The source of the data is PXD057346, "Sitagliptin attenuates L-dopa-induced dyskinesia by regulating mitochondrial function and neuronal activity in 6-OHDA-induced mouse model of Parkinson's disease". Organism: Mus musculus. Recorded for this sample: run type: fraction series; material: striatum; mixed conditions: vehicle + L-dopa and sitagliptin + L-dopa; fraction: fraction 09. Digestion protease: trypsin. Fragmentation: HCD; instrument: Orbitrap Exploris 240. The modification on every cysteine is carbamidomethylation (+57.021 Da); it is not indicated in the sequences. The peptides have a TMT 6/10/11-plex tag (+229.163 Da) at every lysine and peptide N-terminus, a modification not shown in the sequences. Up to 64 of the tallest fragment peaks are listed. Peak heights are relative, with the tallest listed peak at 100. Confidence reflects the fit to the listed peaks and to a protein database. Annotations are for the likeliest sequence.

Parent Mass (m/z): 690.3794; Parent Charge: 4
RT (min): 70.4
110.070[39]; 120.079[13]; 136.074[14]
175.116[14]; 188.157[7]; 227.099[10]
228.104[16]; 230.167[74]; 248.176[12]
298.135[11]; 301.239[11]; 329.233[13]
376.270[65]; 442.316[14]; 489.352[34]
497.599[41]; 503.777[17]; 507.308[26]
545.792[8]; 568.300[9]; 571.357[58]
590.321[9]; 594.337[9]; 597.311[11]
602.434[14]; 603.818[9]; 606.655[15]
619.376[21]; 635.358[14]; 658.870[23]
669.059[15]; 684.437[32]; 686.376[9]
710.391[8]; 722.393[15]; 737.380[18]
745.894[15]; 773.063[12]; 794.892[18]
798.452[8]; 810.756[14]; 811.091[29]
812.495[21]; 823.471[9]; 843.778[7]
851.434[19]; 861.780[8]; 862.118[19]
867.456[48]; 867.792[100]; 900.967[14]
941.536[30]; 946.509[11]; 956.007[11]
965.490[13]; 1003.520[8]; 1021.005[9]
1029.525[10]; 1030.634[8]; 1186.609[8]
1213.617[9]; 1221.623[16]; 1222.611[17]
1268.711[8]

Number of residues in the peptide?
19 amino acid residues.

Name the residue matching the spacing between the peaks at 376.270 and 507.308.
The separation is 131.038, consistent with methionine (M) at residue mass 131.040.

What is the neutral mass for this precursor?
The expression (m/z − 1.00728) × 4 evaluates to 2757.488 Da.

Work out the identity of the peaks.
376.270 -> y1, 507.308 -> y2, 722.393 -> y4, 568.300 -> y7++, 603.818 -> y8++, 745.894 -> y10++, 497.599 -> y10+++, 606.655 -> y13+++, 773.063 -> y17+++, 810.756 -> y18+++, 329.233 -> b1, 442.316 -> b2, 571.357 -> b3, 684.437 -> b4, 812.495 -> b5, 941.536 -> b6, 1268.711 -> b9, 737.380 -> y10-NH3++, 794.892 -> y11-NH3++, 851.434 -> y12-NH3++, 900.967 -> y13-NH3++, 965.490 -> y14-NH3++, 1029.525 -> y15-NH3++, 946.509 -> b14-NH3++, 301.239 -> a1, 230.167 -> intact tag, 811.091 -> y18+++ M+1

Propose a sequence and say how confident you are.
- VLELQEVIDRQAREQSQMK	99%

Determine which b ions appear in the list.
b1, b2, b3, b4, b5, b6 and b9.

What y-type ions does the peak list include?
y1, y2, y4, y7, y8, y10, y13, y17 and y18.

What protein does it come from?
Liprin-alpha 1 (Ppfia1, B8QI33), residues 251 to 269.

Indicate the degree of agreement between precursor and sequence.
The expected m/z is 690.3876, making the error -11.9 ppm.